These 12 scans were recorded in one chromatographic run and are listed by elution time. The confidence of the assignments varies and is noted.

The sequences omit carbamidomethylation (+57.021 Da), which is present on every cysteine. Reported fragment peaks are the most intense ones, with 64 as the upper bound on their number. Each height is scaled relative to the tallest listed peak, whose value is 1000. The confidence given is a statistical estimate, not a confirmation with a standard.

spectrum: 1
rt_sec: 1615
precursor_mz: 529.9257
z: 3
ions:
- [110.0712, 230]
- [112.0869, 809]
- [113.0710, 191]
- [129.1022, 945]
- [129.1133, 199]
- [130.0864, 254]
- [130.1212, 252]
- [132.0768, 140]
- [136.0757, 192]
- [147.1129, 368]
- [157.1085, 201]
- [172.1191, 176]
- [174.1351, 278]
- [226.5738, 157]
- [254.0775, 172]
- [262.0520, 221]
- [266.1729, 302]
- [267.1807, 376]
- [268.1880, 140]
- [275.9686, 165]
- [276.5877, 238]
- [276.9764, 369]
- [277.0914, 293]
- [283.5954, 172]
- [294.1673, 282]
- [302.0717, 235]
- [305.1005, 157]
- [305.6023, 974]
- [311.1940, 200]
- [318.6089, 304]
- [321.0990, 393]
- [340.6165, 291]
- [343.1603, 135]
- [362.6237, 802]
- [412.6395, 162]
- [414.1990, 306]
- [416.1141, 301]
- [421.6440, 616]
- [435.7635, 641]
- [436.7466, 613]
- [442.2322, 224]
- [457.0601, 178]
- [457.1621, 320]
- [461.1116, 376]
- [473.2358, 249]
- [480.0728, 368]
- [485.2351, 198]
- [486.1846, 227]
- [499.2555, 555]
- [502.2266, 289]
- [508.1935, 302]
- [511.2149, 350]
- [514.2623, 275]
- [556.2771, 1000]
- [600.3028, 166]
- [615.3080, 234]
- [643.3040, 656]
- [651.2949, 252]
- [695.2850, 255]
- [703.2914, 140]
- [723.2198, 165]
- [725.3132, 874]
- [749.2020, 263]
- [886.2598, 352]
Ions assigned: none made
Proposed sequence: no peptide assigned

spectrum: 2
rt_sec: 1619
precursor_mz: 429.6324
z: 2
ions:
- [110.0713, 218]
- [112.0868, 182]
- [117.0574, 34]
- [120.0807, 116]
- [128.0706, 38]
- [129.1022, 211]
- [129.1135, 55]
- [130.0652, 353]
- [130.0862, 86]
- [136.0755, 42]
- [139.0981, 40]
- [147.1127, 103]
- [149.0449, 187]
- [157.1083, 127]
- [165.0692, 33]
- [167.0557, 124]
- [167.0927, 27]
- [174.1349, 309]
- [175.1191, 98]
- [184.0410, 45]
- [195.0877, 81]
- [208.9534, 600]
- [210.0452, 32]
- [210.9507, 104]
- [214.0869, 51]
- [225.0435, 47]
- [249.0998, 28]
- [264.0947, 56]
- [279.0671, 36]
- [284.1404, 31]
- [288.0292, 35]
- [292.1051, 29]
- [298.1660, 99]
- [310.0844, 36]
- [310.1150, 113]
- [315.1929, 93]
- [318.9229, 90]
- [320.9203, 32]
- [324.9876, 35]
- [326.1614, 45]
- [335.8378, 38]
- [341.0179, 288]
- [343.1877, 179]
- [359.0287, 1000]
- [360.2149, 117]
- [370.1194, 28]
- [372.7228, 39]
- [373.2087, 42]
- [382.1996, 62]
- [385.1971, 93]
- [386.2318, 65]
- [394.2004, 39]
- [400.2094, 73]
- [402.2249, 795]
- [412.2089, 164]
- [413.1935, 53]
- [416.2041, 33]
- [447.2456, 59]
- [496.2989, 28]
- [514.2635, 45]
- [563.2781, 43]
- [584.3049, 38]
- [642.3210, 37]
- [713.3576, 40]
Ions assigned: none made
Proposed sequence: no confident match

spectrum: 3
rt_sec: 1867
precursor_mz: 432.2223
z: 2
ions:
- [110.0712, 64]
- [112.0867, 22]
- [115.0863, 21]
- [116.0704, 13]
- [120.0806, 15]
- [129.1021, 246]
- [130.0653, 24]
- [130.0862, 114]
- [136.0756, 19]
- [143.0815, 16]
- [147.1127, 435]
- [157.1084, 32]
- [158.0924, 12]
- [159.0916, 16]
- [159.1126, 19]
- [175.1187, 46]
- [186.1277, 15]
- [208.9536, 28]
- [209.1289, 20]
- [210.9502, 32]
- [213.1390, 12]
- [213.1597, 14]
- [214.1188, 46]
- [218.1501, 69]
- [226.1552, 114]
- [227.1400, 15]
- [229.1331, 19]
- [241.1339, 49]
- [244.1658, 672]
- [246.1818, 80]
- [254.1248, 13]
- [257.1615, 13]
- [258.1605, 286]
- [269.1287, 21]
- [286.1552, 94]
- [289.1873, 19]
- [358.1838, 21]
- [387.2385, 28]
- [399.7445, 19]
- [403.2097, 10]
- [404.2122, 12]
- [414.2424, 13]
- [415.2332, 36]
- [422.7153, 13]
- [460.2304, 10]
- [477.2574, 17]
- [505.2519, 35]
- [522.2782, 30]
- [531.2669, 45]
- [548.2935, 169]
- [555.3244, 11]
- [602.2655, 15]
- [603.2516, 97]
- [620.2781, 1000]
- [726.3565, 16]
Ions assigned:
  147.1127 y1 +K
  244.1658 y2 +P
  358.1838 b3 +RNS
  505.2519 b4 +F
  620.2781 b5 +D
  129.1021 y1-H2O
  130.0862 y1-NH3
  226.1552 y2-H2O
  227.1400 y2-NH3
  254.1248 b2-NH3
  602.2655 b5-H2O
  603.2516 b5-NH3
  477.2574 a4
  112.0867 imm R-NH3
  120.0806 imm F
Proposed sequence: RNSFDPK, 70%

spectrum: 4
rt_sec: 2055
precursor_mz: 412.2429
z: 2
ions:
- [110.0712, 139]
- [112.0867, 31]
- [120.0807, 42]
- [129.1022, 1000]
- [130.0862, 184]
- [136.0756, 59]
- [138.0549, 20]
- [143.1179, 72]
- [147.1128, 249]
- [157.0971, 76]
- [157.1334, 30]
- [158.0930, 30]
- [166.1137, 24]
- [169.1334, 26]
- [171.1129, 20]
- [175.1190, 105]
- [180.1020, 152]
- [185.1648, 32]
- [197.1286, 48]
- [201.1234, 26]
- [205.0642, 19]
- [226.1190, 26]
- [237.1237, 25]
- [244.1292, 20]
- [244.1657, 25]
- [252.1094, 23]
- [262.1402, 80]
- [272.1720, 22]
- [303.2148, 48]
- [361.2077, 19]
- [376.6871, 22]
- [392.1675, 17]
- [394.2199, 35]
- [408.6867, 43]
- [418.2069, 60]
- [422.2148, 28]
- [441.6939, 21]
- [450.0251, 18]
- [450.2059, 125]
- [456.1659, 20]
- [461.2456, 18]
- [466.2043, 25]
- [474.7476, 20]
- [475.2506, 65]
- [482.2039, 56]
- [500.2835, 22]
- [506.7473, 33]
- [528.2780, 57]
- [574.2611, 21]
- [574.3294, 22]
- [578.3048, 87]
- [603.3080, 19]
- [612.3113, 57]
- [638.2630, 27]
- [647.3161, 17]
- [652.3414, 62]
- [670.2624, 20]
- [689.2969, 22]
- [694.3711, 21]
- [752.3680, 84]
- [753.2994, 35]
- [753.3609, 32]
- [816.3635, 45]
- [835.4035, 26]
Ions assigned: none made
Proposed sequence: no peptide assigned

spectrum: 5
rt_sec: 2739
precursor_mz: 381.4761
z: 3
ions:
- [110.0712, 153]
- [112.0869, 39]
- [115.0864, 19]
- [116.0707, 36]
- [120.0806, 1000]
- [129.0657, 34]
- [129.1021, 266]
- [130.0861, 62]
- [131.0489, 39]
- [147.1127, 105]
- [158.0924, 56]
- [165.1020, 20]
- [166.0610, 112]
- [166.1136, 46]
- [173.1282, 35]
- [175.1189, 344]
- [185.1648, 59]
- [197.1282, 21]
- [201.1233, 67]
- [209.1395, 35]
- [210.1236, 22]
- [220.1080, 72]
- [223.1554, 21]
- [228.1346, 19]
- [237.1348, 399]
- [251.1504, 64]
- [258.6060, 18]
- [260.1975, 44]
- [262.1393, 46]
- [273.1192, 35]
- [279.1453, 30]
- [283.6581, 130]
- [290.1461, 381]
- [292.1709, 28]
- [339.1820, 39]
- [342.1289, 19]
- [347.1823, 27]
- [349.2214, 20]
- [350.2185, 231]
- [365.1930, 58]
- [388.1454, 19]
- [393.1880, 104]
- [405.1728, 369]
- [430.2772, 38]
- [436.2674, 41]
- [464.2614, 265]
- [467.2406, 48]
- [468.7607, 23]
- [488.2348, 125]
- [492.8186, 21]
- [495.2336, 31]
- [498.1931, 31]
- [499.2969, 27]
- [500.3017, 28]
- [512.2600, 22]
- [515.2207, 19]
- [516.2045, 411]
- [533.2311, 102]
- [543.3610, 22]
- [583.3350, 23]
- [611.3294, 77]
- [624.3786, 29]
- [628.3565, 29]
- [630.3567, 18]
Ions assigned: none made
Proposed sequence: no reliable match

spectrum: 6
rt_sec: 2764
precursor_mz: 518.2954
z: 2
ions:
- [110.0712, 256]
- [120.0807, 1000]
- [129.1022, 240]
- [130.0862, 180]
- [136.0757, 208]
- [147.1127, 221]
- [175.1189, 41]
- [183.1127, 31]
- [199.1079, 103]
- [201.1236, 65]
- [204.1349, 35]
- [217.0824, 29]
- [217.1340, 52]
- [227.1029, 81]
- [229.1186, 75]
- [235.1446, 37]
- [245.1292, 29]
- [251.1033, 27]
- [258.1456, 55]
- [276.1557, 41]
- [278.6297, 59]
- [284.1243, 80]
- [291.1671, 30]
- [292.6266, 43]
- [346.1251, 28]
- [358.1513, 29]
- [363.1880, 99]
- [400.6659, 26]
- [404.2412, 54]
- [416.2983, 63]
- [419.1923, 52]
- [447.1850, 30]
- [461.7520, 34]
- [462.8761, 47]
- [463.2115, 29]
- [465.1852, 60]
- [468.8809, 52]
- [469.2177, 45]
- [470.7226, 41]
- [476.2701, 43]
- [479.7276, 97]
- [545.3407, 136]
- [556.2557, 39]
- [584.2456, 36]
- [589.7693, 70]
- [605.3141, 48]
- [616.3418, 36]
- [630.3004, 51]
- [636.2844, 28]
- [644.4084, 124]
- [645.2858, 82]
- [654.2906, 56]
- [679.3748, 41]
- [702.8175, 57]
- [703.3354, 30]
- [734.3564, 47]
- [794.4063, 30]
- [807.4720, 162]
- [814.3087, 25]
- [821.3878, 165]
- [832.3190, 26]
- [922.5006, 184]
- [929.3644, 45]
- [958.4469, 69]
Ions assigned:
  147.1127 y1 +K
  416.2983 y3 +IR
  545.3407 y4 +E
  644.4084 y5 +V
  807.4720 y6 +Y
  404.2412 y6++
  922.5006 y7 +D
  461.7520 y7++
  229.1186 b2 +ID
  129.1022 y1-H2O
  130.0862 y1-NH3
  201.1236 a2
  136.0757 imm Y
Proposed sequence: IDYVEIRK, 95%
Modified residues: none
Monoisotopic mass: 1034.5760 Da
From protein: Pantothenate synthetase (panC, A0A857DFI1)
Species: Dehalobacter restrictus

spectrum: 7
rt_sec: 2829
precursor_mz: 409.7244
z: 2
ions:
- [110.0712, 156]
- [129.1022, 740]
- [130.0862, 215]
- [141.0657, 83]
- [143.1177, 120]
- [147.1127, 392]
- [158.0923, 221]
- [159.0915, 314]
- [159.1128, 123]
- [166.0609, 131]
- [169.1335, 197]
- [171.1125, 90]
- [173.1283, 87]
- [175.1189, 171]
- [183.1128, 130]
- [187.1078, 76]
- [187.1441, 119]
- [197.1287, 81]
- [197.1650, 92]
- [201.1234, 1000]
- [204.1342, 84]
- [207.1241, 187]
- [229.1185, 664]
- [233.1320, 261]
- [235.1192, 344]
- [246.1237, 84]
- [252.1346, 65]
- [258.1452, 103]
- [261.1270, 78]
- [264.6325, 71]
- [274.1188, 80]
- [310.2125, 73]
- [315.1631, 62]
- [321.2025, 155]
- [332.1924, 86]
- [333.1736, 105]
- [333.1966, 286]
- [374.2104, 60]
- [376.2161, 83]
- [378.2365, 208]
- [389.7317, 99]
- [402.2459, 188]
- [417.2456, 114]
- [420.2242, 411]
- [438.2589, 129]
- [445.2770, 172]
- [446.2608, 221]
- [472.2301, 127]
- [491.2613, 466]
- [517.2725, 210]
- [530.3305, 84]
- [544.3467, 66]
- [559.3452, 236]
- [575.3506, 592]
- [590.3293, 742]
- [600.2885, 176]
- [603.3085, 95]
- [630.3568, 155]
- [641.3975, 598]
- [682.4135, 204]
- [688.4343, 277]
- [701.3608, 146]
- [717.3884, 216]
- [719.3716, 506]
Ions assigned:
  147.1127 y1 +K
  420.2242 y3 +SW
  491.2613 y4 +A
  590.3293 y5 +V
  719.3716 y6 +E
  229.1185 b2 +VE
  129.1022 y1-H2O
  130.0862 y1-NH3
  701.3608 y6-H2O
  201.1234 a2
  258.1452 internal-VAS
  159.0915 imm W
Proposed sequence: VEVASWK, 98%
Modified residues: none
Monoisotopic mass: 817.4334 Da
From protein: Pyridoxal 5'-phosphate synthase subunit PdxS (pdxS, A0A857DED0)
Species: Dehalobacter restrictus

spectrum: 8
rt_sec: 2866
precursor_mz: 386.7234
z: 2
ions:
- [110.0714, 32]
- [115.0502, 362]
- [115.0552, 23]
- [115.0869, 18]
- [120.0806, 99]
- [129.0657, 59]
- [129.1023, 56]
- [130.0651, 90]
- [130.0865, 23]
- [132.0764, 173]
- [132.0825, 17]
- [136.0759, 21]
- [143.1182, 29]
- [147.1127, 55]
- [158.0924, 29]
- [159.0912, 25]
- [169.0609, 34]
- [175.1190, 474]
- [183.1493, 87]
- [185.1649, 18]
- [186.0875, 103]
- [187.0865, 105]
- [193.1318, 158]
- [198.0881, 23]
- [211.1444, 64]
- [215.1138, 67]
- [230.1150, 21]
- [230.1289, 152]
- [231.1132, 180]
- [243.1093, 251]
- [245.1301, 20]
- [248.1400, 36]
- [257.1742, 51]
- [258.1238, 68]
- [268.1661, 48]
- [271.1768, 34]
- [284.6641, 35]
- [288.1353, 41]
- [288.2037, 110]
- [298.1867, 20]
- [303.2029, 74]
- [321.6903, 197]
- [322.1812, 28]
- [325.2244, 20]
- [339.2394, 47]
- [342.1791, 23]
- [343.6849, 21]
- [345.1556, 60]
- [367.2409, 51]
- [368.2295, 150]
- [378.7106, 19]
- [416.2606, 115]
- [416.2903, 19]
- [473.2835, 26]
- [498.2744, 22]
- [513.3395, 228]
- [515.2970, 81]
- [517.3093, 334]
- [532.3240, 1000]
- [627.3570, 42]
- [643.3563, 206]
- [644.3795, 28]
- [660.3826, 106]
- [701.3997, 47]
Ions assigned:
  147.1127 y1 +K
  303.2029 y3 +GV
  416.2903 y4 +I
  513.3395 y5 +P
  257.1742 y5++
  644.3795 y6 +M
  701.3997 y7 +G
  129.0657 b2 +AG
  129.1023 y1-H2O
  130.0865 y1-NH3
  627.3570 y6-NH3
Proposed sequence: AGMPIGVK, 90%
Modified residues: none
Monoisotopic mass: 771.4313 Da
From protein: Large ribosomal subunit protein uL5 (rplE, A0A857DH85)
Species: Dehalobacter restrictus

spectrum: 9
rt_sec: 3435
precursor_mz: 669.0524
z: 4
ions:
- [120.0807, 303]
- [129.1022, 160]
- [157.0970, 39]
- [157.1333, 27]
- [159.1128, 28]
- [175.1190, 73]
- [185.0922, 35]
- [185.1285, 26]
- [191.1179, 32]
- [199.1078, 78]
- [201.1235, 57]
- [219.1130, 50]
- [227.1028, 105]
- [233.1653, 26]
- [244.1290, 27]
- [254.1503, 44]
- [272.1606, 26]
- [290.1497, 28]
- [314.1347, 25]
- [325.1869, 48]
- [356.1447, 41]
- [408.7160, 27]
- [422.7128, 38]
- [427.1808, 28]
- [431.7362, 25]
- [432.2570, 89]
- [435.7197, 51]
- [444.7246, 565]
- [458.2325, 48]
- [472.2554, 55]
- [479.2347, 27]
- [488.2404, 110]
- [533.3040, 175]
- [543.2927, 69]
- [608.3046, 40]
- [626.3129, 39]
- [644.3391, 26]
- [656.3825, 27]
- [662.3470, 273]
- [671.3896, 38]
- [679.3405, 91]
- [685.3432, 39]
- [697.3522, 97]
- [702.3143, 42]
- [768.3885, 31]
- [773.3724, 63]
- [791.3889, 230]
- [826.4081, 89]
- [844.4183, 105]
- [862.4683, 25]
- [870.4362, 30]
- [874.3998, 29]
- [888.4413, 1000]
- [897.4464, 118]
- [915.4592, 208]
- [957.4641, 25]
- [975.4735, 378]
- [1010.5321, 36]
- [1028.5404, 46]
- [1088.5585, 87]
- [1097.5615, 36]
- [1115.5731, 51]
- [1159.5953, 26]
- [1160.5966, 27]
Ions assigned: none made
Proposed sequence: unknown
Part of the spectrum fits: EDKPGVAFALSPEETGTVR, charge 3, m/z 668.34; its peaks: y1 175.1190, y4 432.2570, y5 533.3040, b6 626.3129, y6 662.3470, b7 697.3522, y7 791.3889, b8 844.4183, y8 888.4413, b9 915.4592, y9 975.4735, b10 1028.5404, y10 1088.5585, b11 1115.5731, y11 1159.5953

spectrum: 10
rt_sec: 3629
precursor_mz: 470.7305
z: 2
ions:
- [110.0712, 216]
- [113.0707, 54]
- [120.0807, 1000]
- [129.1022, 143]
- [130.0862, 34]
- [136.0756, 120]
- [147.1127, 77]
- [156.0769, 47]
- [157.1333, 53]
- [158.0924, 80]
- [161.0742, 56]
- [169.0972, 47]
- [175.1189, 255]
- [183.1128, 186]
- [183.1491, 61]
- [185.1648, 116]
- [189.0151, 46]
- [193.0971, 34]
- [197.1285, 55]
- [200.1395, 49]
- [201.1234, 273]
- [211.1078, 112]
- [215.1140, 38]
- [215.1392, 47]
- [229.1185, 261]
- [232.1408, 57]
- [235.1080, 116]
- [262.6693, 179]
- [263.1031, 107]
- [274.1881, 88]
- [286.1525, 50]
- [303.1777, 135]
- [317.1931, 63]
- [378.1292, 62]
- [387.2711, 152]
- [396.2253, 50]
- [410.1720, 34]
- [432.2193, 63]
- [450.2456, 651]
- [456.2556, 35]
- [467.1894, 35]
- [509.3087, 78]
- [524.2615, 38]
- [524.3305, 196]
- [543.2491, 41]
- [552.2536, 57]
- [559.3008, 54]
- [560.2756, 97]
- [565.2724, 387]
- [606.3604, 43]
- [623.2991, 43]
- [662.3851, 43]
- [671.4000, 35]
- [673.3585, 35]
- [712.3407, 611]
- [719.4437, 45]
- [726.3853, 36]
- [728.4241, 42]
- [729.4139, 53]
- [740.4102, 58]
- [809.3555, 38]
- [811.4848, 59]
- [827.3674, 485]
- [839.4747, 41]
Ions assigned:
  175.1189 y1 +R
  232.1408 y2 +G
  303.1777 y3 +A
  450.2456 y4 +F
  565.2724 y5 +D
  712.3407 y6 +F
  827.3674 y7 +D
  229.1185 b2 +LD
  158.0924 y1-NH3
  215.1140 y2-NH3
  286.1525 y3-NH3
  809.3555 y7-H2O
  211.1078 b2-H2O
  201.1234 a2
  235.1080 internal-DF-CO
  263.1031 internal-DF
  378.1292 internal-DFD
  410.1720 internal-FDF
  120.0807 imm F
Proposed sequence: LDFDFAGR, 99%
Modified residues: none
Monoisotopic mass: 939.4450 Da
From protein: Restriction endonuclease (GQ588_03695, A0A857DEX7)
Species: Dehalobacter restrictus

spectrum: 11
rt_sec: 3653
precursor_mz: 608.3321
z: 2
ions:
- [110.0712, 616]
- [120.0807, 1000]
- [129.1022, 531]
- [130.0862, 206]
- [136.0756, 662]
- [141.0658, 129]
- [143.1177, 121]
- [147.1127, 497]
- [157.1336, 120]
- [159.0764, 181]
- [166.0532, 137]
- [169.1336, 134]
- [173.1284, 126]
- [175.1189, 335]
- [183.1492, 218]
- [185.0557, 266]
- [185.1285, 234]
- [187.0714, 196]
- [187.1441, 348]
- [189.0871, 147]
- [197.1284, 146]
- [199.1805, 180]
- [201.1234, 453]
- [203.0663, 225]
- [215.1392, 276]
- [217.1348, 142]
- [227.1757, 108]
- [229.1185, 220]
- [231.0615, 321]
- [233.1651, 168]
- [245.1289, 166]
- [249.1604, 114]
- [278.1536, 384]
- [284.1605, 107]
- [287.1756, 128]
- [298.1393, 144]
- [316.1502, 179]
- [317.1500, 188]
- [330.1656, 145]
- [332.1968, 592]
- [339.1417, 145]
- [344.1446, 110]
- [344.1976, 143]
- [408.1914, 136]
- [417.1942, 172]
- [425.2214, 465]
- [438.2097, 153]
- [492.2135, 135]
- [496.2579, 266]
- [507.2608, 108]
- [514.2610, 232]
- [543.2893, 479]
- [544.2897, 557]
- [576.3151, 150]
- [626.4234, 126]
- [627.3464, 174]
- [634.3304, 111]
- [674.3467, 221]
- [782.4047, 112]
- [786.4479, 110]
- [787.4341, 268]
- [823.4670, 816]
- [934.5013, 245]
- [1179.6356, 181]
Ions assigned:
  175.1189 y1 +R
  674.3467 y6
  787.4341 y7 +I
  201.1234 b2 +LS
  316.1502 b3 +D
  298.1393 b3-H2O
  173.1284 a2
Proposed sequence: LSDIIAEVEAR, 75%

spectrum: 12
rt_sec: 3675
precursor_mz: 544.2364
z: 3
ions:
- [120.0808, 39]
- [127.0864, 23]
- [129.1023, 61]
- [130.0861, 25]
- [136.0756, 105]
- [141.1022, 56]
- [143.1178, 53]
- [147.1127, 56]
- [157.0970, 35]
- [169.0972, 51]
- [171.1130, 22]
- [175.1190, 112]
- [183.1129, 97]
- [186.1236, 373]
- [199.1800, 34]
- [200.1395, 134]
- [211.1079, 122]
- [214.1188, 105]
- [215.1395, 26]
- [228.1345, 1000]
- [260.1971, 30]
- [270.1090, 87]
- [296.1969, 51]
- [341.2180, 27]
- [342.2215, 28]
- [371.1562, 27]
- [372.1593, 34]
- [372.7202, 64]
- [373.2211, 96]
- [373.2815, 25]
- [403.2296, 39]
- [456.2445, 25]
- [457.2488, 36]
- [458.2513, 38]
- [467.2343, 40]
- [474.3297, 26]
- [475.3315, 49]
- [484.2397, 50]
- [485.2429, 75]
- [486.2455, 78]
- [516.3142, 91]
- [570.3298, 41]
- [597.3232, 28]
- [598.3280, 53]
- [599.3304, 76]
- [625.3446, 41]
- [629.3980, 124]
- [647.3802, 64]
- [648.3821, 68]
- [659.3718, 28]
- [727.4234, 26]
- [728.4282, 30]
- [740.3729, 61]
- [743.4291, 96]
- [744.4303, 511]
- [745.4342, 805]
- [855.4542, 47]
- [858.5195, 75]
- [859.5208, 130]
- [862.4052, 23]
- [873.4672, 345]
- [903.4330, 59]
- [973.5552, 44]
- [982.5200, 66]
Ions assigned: none made
Proposed sequence: not identified
Part of the spectrum fits: NVEDILLDR, charge 2, m/z 543.79; its peaks: y1 175.1190, b2 214.1188, y3 403.2296, y4 516.3142, y5 629.3980, y6 744.4303, y7 873.4672

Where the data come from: Taxon: Dehalobacter restrictus. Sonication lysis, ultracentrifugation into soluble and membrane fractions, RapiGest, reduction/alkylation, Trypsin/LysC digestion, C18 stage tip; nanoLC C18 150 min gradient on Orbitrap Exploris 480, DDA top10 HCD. enzyme=trypsin. Setup: Orbitrap Exploris 480, HCD.